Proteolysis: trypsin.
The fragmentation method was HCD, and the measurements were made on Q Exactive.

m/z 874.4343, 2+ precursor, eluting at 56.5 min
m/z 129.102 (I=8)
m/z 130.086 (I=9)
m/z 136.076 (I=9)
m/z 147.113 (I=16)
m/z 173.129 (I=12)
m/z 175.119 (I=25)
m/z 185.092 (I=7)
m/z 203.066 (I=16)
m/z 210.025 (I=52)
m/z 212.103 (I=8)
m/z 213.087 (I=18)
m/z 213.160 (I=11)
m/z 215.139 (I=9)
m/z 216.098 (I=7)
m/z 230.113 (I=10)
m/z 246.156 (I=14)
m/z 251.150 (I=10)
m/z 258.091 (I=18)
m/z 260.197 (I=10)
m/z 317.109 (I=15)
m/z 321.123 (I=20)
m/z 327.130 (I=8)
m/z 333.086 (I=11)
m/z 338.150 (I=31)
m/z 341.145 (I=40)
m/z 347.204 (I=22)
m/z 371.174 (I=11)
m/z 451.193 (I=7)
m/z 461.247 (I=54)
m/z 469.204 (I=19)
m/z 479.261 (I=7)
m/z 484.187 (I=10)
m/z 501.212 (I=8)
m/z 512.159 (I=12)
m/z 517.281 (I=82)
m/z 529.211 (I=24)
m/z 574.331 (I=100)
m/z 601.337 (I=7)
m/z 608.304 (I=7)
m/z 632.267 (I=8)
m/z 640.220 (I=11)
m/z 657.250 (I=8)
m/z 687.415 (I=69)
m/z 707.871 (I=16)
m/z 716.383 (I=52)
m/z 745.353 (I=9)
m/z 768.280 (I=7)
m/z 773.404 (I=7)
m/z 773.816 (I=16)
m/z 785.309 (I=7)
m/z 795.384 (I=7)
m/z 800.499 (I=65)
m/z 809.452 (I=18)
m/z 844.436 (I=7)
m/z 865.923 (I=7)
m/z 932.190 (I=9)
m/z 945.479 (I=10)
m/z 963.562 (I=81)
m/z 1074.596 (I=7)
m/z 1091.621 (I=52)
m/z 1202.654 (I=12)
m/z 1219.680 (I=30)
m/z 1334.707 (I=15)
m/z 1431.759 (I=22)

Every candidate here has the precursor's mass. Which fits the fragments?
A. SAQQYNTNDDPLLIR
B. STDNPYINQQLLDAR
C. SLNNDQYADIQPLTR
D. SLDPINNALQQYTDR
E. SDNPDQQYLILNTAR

SDNPDQQYLILNTAR, labeled E. Compare the matched b and y ions: 2 for A, 3 for B, 1 for C, 1 for D and 18 for E.

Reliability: 99%
Fragment annotation:
574.331: y5
963.562: y8
687.415: y6
800.499: y7
461.247: y4
716.383: y12 2+
1091.621: y9
341.145: internal PDQ
1219.680: y10
175.119: y1
1431.759: y12
347.204: y3
469.204: internal PDQQ
213.087: internal PD
707.871: y12-NH3 2+
203.066: b2
1334.707: y11
317.109: b3
246.156: y2
1202.654: y10-NH3
512.159: b5-NH3
640.220: b6-NH3
745.353: internal PDQQYL
136.076: imm. Y
327.130: internal DNP
632.267: internal PDQQY
657.250: b6
212.103: internal NP
216.098: internal NT
601.337: y10-H2O 2+
785.309: b7
768.280: b7-NH3
1074.596: y9-NH3
865.923: p-NH3 2+
773.404: y13 2+
185.092: internal PD-CO